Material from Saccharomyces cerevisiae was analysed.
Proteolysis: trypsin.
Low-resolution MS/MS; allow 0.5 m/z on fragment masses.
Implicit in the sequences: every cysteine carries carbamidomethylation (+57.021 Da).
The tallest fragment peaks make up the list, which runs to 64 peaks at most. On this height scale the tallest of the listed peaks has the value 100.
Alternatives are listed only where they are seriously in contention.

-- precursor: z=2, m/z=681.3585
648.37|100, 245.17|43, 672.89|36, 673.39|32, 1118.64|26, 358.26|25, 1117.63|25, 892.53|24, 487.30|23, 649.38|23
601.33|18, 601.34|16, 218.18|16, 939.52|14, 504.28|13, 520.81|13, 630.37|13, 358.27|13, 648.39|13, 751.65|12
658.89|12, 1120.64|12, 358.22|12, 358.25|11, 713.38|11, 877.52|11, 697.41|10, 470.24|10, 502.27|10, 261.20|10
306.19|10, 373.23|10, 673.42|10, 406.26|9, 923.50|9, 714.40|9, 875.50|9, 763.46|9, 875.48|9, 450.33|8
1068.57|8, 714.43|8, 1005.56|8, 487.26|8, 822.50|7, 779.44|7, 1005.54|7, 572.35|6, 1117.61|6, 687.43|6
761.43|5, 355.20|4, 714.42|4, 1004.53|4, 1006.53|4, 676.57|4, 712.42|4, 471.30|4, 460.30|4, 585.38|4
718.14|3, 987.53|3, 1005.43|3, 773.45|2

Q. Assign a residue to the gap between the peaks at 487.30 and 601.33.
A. The residue matching the gap of 114.03 is asparagine (N), residue mass 114.04.

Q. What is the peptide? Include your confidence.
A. PFIENLPQEFK (99%)

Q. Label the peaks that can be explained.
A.
* 648.37 = y5
* 761.43 = y6 +L
* 875.50 = y7 +N
* 1004.53 = y8 +E
* 1117.63 = y9 +I
* 245.17 = b2 +PF
* 358.26 = b3 +I
* 487.30 = b4 +E
* 601.33 = b5 +N
* 714.42 = b6 +L
* 939.52 = b8 +PQ
* 1068.57 = b9 +E
* 406.26 = y3-NH3
* 630.37 = y5-H2O
* 987.53 = y8-NH3
* 697.41 = b6-NH3
* 1005.43 = y8+i

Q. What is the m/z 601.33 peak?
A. The m/z 601.33 peak is b5, meaning the first 5 residues (PFIEN), charge 1+.

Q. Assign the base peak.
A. At m/z 648.37 the ion is y5, which denotes the last 5 residues (PQEFK), charge 1+.

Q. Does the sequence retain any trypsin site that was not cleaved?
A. There are none.